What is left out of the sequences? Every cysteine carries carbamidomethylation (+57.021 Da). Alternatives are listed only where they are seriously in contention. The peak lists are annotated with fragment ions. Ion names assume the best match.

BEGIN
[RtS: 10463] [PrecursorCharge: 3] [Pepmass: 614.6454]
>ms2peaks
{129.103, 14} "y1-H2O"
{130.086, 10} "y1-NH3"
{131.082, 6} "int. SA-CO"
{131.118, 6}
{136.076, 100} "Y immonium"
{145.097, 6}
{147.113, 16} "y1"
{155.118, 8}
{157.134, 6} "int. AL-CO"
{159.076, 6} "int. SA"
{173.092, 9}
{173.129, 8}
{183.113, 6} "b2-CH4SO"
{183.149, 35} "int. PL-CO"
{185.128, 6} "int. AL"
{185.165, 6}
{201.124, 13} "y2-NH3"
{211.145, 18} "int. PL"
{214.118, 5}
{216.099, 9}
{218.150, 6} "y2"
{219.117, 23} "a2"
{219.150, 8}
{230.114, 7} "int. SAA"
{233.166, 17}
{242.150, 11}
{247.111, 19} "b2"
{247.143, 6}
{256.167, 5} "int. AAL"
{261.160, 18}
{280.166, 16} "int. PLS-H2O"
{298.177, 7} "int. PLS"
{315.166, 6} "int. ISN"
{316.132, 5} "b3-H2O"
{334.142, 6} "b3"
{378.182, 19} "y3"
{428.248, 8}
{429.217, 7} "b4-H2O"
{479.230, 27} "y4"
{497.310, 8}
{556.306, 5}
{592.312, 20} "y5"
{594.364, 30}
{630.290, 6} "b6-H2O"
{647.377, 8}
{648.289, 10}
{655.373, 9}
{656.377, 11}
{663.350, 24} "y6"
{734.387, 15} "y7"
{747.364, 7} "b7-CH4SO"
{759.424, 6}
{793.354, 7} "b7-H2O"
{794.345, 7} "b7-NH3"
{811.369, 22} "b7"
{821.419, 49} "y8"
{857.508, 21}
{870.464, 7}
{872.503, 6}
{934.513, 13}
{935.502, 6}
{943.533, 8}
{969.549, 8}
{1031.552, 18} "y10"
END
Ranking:
1. M[Oxidation]VSISNYPLSAALTCAK	0.99
Modifications: oxidation on M1
Chemical formula: C79H132N20O26S2
Calculated monoisotopic mass: 1840.9063 Da
Mass error: +4.4 ppm
Backbone bonds with an ion: 11 of 16
Protein match: Ribosomal RNA small subunit methyltransferase NEP1 (EMG1, Q92979)
Neutral mass: 1840.914 Da
Residues the ladder does not order: M1-V2, I4-Y7, P8-L9

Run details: Organism of origin: Homo sapiens. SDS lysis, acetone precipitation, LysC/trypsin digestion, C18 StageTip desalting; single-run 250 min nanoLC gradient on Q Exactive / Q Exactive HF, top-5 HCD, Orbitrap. Sample conditions: material: cell line; strain: CAOV3. For digestion, trypsin was used. Ions fragmented via HCD.